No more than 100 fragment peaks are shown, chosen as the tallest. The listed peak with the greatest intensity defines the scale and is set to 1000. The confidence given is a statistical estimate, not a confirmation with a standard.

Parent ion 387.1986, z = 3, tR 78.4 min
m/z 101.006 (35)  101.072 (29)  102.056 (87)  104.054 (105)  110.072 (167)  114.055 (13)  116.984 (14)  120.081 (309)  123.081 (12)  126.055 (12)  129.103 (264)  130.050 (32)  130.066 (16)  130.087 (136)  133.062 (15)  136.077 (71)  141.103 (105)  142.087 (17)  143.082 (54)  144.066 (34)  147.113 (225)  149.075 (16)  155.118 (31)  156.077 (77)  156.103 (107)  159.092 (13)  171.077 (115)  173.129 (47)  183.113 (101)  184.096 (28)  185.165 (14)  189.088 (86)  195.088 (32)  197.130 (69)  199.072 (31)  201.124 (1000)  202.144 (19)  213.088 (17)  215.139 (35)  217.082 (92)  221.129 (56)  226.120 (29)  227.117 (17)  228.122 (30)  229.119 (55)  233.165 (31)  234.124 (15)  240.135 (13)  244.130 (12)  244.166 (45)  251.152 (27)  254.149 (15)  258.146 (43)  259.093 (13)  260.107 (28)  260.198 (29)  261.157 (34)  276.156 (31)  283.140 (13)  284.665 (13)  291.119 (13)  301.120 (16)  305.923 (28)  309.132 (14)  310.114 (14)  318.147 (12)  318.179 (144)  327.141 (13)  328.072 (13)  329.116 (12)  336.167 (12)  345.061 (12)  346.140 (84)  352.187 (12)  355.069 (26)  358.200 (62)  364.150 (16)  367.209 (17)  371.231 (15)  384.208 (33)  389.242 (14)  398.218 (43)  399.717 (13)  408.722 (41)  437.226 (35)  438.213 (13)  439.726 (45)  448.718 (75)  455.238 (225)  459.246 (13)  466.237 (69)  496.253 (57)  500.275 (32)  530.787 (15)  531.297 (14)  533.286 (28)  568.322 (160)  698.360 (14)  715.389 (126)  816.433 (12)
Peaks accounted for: 147.113 is y1 +K, 261.157 is y2 +N, 318.179 is y3 +G, 455.238 is y4 +H, 228.122 is y4++, 568.322 is y5 +I, 284.665 is y5++, 715.389 is y6 +F, 358.200 is y6++, 816.433 is y7 +T, 408.722 is y7++, 466.237 is y8++ +N(+0.98), 229.119 is b2 +DI, 129.103 is y1-H2O, 130.087 is y1-NH3, 244.130 is y2-NH3, 437.226 is y4-H2O, 438.213 is y4-NH3, 698.360 is y6-NH3, 399.717 is y7-H2O++, 201.124 is a2, 189.088 is internal N(+0.98)T-CO, 195.088 is internal HG, 199.072 is internal N(+0.98)T-H2O, 217.082 is internal N(+0.98)T, 251.152 is internal IH, 309.132 is internal HGN, 346.140 is internal N(+0.98)TF-H2O, 364.150 is internal N(+0.98)TF, 398.218 is internal FIH, 110.072 is immonium H, 120.081 is immonium F
First choice: DIN(+0.98)TFIHGNK
Assignment confidence: 0.99
Mods: deamidation on N3; Calculated mass: 1158.5669 Da; Error: +6.1 ppm; Explained intensity: 61%; Protein's organism: Homo sapiens; Order not shown by the fragments: D1-I2

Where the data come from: organism=Homo sapiens. The peptides result from digestion with trypsin. MS2 fragmentation method: HCD.